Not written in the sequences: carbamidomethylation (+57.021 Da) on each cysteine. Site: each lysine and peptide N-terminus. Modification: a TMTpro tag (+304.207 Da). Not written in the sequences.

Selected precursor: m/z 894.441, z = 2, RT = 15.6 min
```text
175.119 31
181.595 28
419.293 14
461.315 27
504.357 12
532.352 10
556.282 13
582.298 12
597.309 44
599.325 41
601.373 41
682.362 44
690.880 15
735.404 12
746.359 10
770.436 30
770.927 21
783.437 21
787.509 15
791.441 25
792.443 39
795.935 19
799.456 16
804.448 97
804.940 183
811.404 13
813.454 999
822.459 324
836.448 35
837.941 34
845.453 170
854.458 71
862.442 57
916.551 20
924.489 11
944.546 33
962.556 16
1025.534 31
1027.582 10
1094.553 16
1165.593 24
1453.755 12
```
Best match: RAS(+79.97)TIEM(+15.99)PQQAR
Match confidence: probable, 85%
Other possibilities: RAST(+79.97)IEM(+15.99)PQQAR - unlikely, 5%
The fragments leave the site open.
PTMs: phosphorylation on S3 and oxidation on M7
Formula: C64[13C]7H124N21[15N]2O26PS
Monoisotopic mass: 1786.8722 Da
Intensity explained: 20%
Cleavages seen: 5 of 11
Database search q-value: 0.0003
Protein's organism: Mus musculus
Observed mass: 1786.867 Da
Stretches of unproven order: S3-E6, P8-A11
Fragment ions for the first candidate:
* 175.119 = y1
* 599.325 = y5
* 746.359 = y6
* 461.315 = b1
* 532.352 = b2
* 582.298 = y5-NH3
* 682.362 = y6-CH4SO
* 811.404 = y7-CH4SO
* 924.489 = y8-CH4SO
* 1025.534 = y9-CH4SO
* 601.373 = b3-H3PO4
* 944.546 = b6-H3PO4
* 504.357 = a2
* 845.453 = prec-H3PO4++
* 862.442 = prec-CH4SO++

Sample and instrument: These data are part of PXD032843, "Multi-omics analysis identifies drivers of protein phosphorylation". Biological source: Mus musculus. Experimental condition: strain: Collaborative Cross strains (mixed in multiplex); material: heart; treatment: fasted 6 hours; extract: Fe-NTA phosphopeptide enrichment; multiplexed samples: male and female mice of 58 Collaborative Cross strains plus pooled reference. Digest: trypsin. MS2 fragmentation method: HCD.